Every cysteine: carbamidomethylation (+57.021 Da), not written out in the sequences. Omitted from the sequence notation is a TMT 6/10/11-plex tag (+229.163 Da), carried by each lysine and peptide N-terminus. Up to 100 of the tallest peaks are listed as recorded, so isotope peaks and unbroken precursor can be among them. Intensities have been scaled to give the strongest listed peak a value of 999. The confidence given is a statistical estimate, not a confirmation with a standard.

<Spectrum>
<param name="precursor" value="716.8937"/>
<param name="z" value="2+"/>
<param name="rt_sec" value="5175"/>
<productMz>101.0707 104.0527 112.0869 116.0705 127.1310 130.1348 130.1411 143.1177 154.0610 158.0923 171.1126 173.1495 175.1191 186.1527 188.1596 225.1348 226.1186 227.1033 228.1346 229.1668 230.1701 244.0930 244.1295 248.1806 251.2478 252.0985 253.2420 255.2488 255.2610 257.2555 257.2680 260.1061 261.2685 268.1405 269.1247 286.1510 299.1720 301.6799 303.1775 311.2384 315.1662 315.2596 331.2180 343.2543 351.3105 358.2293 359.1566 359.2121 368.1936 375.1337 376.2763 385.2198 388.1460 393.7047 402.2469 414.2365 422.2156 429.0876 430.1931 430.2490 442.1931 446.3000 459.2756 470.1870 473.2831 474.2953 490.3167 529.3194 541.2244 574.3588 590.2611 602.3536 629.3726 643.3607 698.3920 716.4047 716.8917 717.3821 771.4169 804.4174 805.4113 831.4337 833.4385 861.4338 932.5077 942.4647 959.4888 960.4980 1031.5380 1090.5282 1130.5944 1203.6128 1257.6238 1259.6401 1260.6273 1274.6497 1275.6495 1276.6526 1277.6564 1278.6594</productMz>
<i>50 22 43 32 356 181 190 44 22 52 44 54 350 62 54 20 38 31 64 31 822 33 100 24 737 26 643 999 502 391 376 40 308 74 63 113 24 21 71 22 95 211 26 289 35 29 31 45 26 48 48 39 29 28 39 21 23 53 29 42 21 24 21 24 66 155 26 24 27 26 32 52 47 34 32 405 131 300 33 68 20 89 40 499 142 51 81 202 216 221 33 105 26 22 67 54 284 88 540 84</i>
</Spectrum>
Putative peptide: LMQDSGVAVQR
ID confidence: confident, 99%
Precursor mass error: +1.5 ppm | Intensity explained: 42% | Cleavages seen: 9 of 10 | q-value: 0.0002 | Source protein: Succinate--CoA ligase [GDP-forming] subunit beta, mitochondrial (SUCLG2, A0A3Q2C7K3) | Species: Cyprinodon variegatus | Order not fixed by the main ion series: D4-S5
Assignments: 101.0707 imm(Q) | 104.0527 imm(M) | 112.0869 imm(R-NH3) | 127.1310 tag reporter | 130.1348 tag reporter | 130.1411 tag reporter | 158.0923 y1-NH3 | 175.1191 y1 | 226.1186 int(SGV-H2O) | 228.1346 int(GVA) | 230.1701 intact tag | 244.1295 int(SGV) | 286.1510 y2-NH3 | 299.1720 int(AVQ) | 303.1775 y2 | 315.1662 int(SGVA) | 315.2596 a1 | 343.2543 b1 | 359.1566 int(DSGV) | 375.1337 int(MQD) | 385.2198 y3-NH3 | 388.1460 int(QDSG) | 402.2469 y3 | 446.3000 a2 | 473.2831 y4 | 474.2953 b2 | 574.3588 a3 | 602.3536 b3 | 629.3726 y6 | 698.3920 y7-H2O | 716.8917 prec²⁺ | 804.4174 b5 | 831.4337 y8 | 833.4385 a6 | 861.4338 b6 | 932.5077 a7 | 942.4647 y9-NH3 | 959.4888 y9 | 960.4980 b7 | 1031.5380 b8 | 1090.5282 y10

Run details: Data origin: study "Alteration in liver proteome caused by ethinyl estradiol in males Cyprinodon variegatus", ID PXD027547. The origin of the sample is Cyprinodon variegatus. Liver proteins extracted in urea/thiourea/CHAPS by sonication, acetone precipitated, trypsin digested, TMT10-plex labelled, pooled, high-pH reversed-phase fractionated into 8 fractions; nanoLC (EASY-nLC) ESI-MS/MS on LTQ Orbitrap Elite. The sample: run type: fraction series; material: liver; sex: male; TMT mix: 5 ethinyl estradiol 100 ng/L pools and 5 solvent control (DMSO) pools; time: 7 days exposure. The proteins underwent trypsin digestion. What were the spectra measured on? LTQ Orbitrap Elite.